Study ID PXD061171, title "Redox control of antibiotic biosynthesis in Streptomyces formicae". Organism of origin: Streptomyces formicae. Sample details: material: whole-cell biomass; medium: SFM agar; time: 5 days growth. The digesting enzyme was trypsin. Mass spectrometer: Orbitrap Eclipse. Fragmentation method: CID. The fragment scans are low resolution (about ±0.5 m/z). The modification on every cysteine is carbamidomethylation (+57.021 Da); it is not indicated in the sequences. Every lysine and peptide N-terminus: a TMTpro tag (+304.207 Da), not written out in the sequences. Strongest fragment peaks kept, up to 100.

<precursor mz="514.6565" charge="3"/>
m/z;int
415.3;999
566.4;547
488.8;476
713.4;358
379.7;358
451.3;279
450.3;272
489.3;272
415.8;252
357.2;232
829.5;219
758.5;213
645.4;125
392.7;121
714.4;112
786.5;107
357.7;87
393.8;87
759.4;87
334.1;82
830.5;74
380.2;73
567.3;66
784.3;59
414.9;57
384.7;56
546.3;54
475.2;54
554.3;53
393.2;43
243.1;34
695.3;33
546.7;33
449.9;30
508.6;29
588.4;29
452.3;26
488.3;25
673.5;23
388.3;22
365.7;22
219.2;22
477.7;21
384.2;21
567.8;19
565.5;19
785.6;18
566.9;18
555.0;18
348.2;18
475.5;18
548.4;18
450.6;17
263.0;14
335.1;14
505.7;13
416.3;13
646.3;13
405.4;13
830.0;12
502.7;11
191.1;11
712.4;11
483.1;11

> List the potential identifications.
GLLGIAFDK (0.99)

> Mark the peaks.
357.2 = y3^2+, 379.7 = b5^2+, 392.7 = y4^2+, 415.3 = b6^2+, 451.3 = y1, 452.3 = y1 13C, 475.2 = b2, 477.7 = y6^2+, 488.8 = b7^2+, 546.3 = b8^2+, 566.4 = y2, 588.4 = b3, 645.4 = b4, 646.3 = b4 13C, 695.3 = y3-H2O, 713.4 = y3, 714.4 = y3 13C, 758.5 = b5, 759.4 = b5 13C, 784.3 = y4, 829.5 = b6